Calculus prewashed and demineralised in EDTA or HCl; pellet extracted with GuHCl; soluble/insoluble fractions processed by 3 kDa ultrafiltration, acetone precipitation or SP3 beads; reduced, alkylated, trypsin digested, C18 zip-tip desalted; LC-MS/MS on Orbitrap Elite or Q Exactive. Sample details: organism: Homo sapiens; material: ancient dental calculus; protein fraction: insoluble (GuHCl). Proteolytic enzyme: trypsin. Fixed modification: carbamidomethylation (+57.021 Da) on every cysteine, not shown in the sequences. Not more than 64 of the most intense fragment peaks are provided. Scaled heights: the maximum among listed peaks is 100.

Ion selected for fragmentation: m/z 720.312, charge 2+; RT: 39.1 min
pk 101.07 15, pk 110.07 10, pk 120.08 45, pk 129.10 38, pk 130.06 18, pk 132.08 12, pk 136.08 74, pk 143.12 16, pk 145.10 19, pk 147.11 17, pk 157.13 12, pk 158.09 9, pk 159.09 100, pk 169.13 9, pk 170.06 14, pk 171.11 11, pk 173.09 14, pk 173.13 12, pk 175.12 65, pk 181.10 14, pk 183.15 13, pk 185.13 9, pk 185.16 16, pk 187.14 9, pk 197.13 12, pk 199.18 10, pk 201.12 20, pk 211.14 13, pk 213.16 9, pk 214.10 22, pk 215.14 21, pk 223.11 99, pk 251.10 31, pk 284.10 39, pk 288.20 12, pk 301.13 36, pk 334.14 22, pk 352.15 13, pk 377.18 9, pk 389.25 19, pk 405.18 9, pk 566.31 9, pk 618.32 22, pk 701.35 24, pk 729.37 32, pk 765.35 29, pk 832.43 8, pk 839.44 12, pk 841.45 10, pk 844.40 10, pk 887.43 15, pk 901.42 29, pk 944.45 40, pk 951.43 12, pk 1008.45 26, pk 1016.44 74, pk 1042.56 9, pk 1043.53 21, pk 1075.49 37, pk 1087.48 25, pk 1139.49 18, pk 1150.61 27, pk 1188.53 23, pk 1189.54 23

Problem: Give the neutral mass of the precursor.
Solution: Take the m/z, subtract 1.00728, multiply what remains by 2, and you get 1438.609 Da.

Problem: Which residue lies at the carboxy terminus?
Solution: Arginine, i.e. R.

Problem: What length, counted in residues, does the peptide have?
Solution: 11 amino acid residues.

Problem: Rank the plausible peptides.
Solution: WNMGWM(ox)NDTLR - confident

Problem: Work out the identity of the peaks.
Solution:
y1-17	158.09
immonium W	159.09
y1	175.12
b2-17	284.10
y2	288.20
b2	301.13
y3	389.25
y5	618.32
y6-64	701.35
y6	765.35
y7-64	887.43
y8-64	944.45
y7	951.43
y8	1008.45
y9-64	1075.49
y9	1139.49
y10-64	1189.54

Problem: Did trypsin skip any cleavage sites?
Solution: None were missed.

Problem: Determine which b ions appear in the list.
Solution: b2.

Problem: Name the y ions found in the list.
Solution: y1, y2, y3, y5, y6, y7, y8 and y9.